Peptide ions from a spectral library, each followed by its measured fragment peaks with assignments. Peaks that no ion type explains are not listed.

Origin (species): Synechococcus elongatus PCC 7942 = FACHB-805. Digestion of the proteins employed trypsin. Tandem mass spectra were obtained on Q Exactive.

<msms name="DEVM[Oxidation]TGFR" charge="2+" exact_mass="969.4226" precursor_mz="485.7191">
<peak_mz>102.06 112.09 120.08 158.09 175.12 217.08 231.63 245.08 247.11 305.16 344.15 362.18 379.21 462.25 463.23 480.26 563.29 627.29 662.36 726.36</peak_mz>
<rel_int>150 58 201 137 430 999 45 776 51 67 70 45 246 97 45 556 710 341 444 129</rel_int>
<assignment>"immonium E" "immonium R-NH3" "immonium F" "y1-NH3" "y1" "a2" "y4-H2O++" "b2" "internal-VM[Oxidation]" "y2-NH3" "b3" "y3-NH3" "y3" "y4-H2O" "y4-NH3" "y4" "y5-CH4SO" "y5" "y6-CH4SO" "y6"</assignment>
</msms>
Probability correct: 0.99

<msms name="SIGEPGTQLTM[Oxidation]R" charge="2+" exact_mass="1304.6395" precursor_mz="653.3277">
<peak_mz>101.07 102.06 127.09 131.08 141.07 143.12 155.08 158.09 159.08 171.11 173.13 175.12 183.11 187.07 201.12 256.13 258.14 300.15 322.15 384.19 387.19 423.20 428.24 451.23 460.24 472.29 536.29 600.34 664.34 701.39 758.42 765.39 822.41 855.47 919.46 1041.53 1105.52 1106.53</peak_mz>
<rel_int>49 46 25 22 21 14 61 36 83 39 999 111 14 118 369 30 271 14 26 30 22 51 85 76 225 39 48 39 40 39 64 27 79 606 226 148 37 48</rel_int>
<assignment>"immonium Q" "immonium E" "internal-PG-CO" "internal-GT-CO" "internal-GT-H2O" "internal-IG-CO" "internal-PG" "y1-NH3" "internal-GT" "internal-IG" "a2" "y1" "b2-H2O" "internal-GE" "b2" "internal-PGT" "b3" "internal-IGE" "y2" "internal-PGTQ" "b4" "y3" "y8-CH4SO++" "y8-H2O++" "y8++" "y4-CH4SO" "y4" "y5-CH4SO" "y5" "y6-CH4SO" "y7-CH4SO" "y6" "y7" "y8-CH4SO" "y8" "y10-CH4SO" "y10" "y10 M+1"</assignment>
</msms>
Probability correct: 0.99

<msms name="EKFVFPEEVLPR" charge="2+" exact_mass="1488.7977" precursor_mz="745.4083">
<peak_mz>102.06 120.08 158.09 175.12 201.12 219.15 227.10 229.12 240.13 241.12 247.14 255.14 258.14 272.17 342.20 356.14 368.23 375.24 385.26 387.20 405.21 420.23 455.21 484.32 486.27 504.28 522.31 568.30 613.37 651.35 742.41 839.46 986.53 1085.60 1232.67</peak_mz>
<rel_int>51 320 36 99 49 163 106 135 596 37 129 116 309 166 58 137 52 60 54 244 426 66 100 131 51 88 36 58 145 37 56 999 643 339 371</rel_int>
<assignment>"a1" "immonium F" "y1-NH3" "y1" "internal-EV-CO" "internal-FV-CO" "internal-PE" "internal-EV" "b2-H2O" "b2-NH3" "internal-FV" "y2-NH3" "b2" "y2" "internal-EVL" "internal-PEE" "y3-NH3" "internal-KFV" "y3" "b3-H2O" "b3" "y7++" "internal-PEEV" "y4" "b4-H2O" "b4" "internal-KFVF" "internal-PEEVL" "y5" "b5" "y6" "y7" "y8" "y9" "y10"</assignment>
</msms>
Probability correct: 0.99

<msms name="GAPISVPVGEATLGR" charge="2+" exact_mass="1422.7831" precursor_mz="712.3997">
<peak_mz>101.07 102.06 129.07 159.11 169.10 169.13 175.12 183.15 187.11 197.13 211.14 215.14 226.12 254.15 280.17 298.18 311.21 339.20 345.22 357.18 383.19 397.25 398.24 408.22 426.23 446.27 450.25 454.23 497.31 507.29 517.31 525.30 703.37 802.44 881.48 882.47 899.49 998.56 1085.59 1198.68</peak_mz>
<rel_int>24 15 14 14 28 45 56 454 21 37 169 22 200 16 219 139 37 28 17 25 23 24 18 23 38 18 20 21 25 21 64 17 61 28 41 46 999 82 230 37</rel_int>
<assignment>"a2" "immonium E" "b2" "internal-SV-CO" "internal-AP" "internal-VP-CO" "y1" "internal-PI-CO" "internal-SV" "internal-VP" "internal-PI" "internal-TL" "b3" "internal-PVG" "internal-PIS-H2O" "internal-PIS" "a4" "b4" "y3" "internal-VGEA" "internal-PVGE" "internal-PISV" "a5" "b5-H2O" "b5" "y4" "y9++" "internal-PVGEA" "a6" "b6-H2O" "y5" "b6" "y7" "y8" "y9-H2O" "y9-NH3" "y9" "y10" "y11" "y12"</assignment>
</msms>
Probability correct: 0.99

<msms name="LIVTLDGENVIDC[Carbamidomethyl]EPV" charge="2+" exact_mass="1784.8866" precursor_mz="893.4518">
<peak_mz>102.06 118.09 133.04 197.13 199.18 201.12 209.09 215.14 227.10 227.18 229.12 276.06 286.14 290.08 326.17 326.24 327.20 330.17 400.18 405.11 409.28 427.29 429.24 518.19 522.36 655.40 841.46 937.50 955.51 1054.58</peak_mz>
<rel_int>41 43 24 87 97 36 26 999 18 115 22 31 20 37 104 33 21 18 18 31 36 28 20 21 18 16 17 16 30 38</rel_int>
<assignment>"immonium E" "y1" "immonium C(cam)" "y2-H2O" "a2" "internal-VT" "internal-EP-H2O" "y2" "internal-EP" "b2" "internal-LD" "internal-DC[Carbamidomethyl]" "internal-LDG" "internal-C[Carbamidomethyl]E" "y3-H2O" "b3" "internal-NVI" "internal-TLD" "internal-GENV" "internal-DC[Carbamidomethyl]E" "b4-H2O" "b4" "internal-VTLD" "internal-IDC[Carbamidomethyl]E" "b5-H2O" "b6" "b8" "b9-H2O" "b9" "b10"</assignment>
</msms>
Probability correct: 0.99